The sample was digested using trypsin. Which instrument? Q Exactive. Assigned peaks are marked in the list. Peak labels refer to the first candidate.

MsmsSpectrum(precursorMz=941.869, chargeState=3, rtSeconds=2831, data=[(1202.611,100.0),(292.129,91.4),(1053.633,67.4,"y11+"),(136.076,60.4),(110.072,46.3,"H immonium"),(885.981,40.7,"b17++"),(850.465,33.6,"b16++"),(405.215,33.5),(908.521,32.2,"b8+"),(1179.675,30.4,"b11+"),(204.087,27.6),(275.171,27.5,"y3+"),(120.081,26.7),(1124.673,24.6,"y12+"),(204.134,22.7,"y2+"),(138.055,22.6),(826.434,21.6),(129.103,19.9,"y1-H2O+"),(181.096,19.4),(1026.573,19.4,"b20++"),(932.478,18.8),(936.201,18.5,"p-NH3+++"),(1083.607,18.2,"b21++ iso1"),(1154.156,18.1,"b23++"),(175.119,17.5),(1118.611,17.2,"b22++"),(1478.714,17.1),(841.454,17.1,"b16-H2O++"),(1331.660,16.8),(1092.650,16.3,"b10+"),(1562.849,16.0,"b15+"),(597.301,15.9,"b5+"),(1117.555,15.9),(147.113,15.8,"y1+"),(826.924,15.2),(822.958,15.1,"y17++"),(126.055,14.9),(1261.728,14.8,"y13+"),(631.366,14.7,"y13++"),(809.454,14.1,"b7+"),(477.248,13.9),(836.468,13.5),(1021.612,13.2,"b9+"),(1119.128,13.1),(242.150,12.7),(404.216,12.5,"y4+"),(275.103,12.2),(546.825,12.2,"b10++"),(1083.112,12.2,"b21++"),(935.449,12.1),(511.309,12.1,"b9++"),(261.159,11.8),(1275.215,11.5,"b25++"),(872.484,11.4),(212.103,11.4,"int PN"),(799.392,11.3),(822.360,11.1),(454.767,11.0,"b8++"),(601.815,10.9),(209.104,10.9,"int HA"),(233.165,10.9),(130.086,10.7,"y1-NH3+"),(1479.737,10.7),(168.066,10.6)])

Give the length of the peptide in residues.
28 residues in total.

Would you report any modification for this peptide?
No modifications to list.

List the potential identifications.
RPEVDLVVIASPNATHAPLALAALEAGK (high)
Probably mixed in: YQLFEPGLLETDGVC(+71.04)K/2 at m/z 941.97, with 292.129 is b2+; 405.215 is b3+; 477.248 is y4+; 935.449 is y8+; 1202.611 is y11+; 1331.660 is y12+